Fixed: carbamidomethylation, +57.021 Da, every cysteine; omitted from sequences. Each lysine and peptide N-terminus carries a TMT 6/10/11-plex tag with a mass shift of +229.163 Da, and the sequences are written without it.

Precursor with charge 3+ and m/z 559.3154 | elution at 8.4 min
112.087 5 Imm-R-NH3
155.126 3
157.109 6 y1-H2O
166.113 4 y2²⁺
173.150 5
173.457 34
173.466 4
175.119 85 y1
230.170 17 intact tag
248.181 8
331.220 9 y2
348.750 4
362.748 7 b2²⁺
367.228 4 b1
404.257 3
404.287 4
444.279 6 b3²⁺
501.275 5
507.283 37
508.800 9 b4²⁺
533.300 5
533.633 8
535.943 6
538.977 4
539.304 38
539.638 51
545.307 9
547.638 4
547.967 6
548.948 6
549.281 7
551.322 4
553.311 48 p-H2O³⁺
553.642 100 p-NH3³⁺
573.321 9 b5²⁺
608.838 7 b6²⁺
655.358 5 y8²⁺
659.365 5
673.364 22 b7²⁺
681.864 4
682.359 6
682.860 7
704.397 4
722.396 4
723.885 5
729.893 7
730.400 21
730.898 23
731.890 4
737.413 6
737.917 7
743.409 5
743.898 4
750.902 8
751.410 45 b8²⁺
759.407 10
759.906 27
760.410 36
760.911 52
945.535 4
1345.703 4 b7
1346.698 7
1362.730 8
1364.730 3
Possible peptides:
  HKYEEAERR (prob. 99%)
PTMs: only the fixed ones
Molecular formula: C67[13C]8H120N20[15N]2O21
Share of listed intensity explained: 43%
Backbone bonds with an ion: 8 of 8
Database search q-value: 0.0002
Source protein: Isoform 2 of Elongation factor 1-delta (EEF1D, P29692-2)
Location: 18-26
Taxon: Homo sapiens
Order not fixed by the main ion series: none

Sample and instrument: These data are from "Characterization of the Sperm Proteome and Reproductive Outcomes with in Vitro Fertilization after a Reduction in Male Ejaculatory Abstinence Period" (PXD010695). Organism: Homo sapiens. The sample: material: sperm from semen; clinical group: normal. Cleavage enzyme: trypsin. MS instrument: Orbitrap Fusion | fragmentation: HCD.